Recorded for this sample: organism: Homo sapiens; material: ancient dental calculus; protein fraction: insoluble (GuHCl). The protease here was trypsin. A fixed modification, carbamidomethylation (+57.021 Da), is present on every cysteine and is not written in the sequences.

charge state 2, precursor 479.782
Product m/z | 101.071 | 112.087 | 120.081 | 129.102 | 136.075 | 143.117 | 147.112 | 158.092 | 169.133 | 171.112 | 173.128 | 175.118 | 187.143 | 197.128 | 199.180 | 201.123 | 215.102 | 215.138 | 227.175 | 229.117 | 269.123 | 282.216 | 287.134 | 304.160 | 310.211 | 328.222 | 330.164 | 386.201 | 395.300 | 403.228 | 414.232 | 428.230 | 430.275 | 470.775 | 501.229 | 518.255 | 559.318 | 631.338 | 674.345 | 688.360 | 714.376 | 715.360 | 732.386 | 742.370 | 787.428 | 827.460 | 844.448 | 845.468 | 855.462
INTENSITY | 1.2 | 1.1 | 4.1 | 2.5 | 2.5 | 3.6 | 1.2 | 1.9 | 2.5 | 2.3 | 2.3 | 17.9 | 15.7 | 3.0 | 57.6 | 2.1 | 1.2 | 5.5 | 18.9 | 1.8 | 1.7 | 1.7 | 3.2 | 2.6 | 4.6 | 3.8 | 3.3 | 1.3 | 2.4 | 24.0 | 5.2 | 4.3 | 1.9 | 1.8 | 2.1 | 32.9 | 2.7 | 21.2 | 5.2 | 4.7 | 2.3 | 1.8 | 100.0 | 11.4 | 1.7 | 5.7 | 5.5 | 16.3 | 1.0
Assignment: LLTIDVER
ID confidence: very high, 99%
Modifications: none
Formula: C42H75N11O14
Calculated mass: 957.5495 Da
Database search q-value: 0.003
Ion assignments: {"732.386": "y6", "199.180": "a2", "518.255": "y4", "403.228": "y3", "631.338": "y5", "227.175": "b2", "175.118": "y1", "845.468": "y7", "187.143": "int(LT-28)", "827.460": "y7-18", "215.138": "int(LT)", "414.232": "y7-18^2", "310.211": "b3-18", "328.222": "b3", "330.164": "int(TID)", "287.134": "y2-17", "197.128": "int(LT-18)", "304.160": "y2", "714.376": "y6-18", "201.123": "int(ID-28)", "501.229": "y4-17", "158.092": "y1-17", "229.117": "int(ID)", "470.775": "precursor-18^2", "715.360": "y6-17", "386.201": "y3-17", "215.102": "int(DV)", "112.087": "immonium R-17"}